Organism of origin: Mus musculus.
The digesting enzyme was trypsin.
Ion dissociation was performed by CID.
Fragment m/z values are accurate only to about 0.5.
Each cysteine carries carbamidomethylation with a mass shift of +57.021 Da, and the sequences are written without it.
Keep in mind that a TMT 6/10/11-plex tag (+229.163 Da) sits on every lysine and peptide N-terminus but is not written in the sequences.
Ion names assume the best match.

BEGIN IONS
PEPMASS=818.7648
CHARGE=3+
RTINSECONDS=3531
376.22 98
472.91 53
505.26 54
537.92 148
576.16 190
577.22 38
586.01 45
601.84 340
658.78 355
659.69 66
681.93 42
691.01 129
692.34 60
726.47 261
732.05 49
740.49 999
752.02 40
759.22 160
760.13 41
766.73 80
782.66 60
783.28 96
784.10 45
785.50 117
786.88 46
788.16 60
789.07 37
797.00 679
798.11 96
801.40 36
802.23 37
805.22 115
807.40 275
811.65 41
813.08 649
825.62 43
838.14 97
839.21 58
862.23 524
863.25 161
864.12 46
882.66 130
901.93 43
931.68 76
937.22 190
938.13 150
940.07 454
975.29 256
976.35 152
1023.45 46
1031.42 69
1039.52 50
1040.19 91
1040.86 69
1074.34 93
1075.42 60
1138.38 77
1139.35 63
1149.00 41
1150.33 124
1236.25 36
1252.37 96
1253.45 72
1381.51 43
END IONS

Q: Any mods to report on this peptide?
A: Modifications to report: none.

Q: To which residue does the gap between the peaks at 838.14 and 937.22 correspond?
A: The match is valine (V): gap 99.08, residue mass 99.07.

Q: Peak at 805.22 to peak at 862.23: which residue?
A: The distance between the peaks is 57.01, which fits the residue mass of glycine (G), 57.02.

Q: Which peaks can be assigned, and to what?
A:
| m/z | ion |
|---|---|
| 376.22 | y1 |
| 505.26 | y2 |
| 537.92 | b7++ |
| 576.16 | y3 |
| 577.22 | y3 isotope |
| 601.84 | b8++ |
| 658.78 | b9++ |
| 691.01 | y4 or y10++ |
| 740.49 | b10++ |
| 759.22 | y11++ |
| 797.00 | b11++ |
| 805.22 | y5 |
| 838.14 | b5 |
| 839.21 | b5 isotope |
| 862.23 | y6 |
| 863.25 | y6 isotope |
| 882.66 | b13++ |
| 937.22 | b6 |
| 940.07 | b14++ |
| 975.29 | y7 or b15++ |
| 1040.19 | b16++ |
| 1074.34 | b7 |
| 1075.42 | b7 isotope |
| 1138.38 | y8 |
| 1139.35 | y8 isotope |
| 1252.37 | y9 |
| 1253.45 | y9 isotope |

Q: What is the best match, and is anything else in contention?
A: YFLGQVHQNYIGNDAEK [0.99]

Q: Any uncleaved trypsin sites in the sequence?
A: None.

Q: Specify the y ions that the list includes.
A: y1, y2, y3, y5, y6, y8, y9 and y11.

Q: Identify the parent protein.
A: GTPase-activating Rap/Ran-GAP domain-like protein 3 (Garnl3, Q3V0G7), residues 125 to 141.